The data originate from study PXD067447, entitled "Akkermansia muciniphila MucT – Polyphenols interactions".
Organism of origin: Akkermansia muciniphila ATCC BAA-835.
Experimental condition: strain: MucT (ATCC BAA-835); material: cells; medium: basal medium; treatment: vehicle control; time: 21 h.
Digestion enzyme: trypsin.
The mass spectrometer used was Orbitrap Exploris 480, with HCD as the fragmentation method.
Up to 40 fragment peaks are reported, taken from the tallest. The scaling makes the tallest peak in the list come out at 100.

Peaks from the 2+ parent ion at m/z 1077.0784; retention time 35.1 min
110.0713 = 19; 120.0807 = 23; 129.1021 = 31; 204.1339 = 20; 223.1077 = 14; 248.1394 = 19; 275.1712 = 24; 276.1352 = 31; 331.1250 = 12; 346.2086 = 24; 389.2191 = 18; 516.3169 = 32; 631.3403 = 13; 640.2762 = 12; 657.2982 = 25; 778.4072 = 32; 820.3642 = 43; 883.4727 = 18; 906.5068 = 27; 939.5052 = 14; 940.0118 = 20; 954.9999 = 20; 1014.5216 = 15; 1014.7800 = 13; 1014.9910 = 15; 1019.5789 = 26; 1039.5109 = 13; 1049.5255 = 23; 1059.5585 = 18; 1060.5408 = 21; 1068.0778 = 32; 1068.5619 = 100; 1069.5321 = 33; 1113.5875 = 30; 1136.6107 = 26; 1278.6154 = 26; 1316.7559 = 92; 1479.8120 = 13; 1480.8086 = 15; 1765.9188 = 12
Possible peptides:
- QFIGNNYPTVLKFDGLAAGK, 99%
Mods: none
Calculated monoisotopic mass: 2152.1317 Da
Matched intensity: 66%
Cleavages seen: 12 of 19
Measured neutral mass: 2152.142 Da
Residues whose order the peaks leave open: Q1-F2, G4-N6, P8-V10, G15-L16, G19-K20
Identified fragments: 120.0807 (Imm-F), 129.1021 (y1-H2O), 204.1339 (y2), 248.1394 (a2), 275.1712 (y3), 276.1352 (b2), 346.2086 (y4), 389.2191 (b3), 516.3169 (y6), 631.3403 (y7), 657.2982 (b6-NH3), 778.4072 (y8), 820.3642 (b7-NH3), 906.5068 (y9), 939.5052 (y18(2+)), 940.0118 (y18(2+)+i), 1019.5789 (y10), 1068.0778 (p-H2O(2+)), 1068.5619 (p-NH3(2+)), 1316.7559 (y13), 1479.8120 (y14), 1480.8086 (y14+i)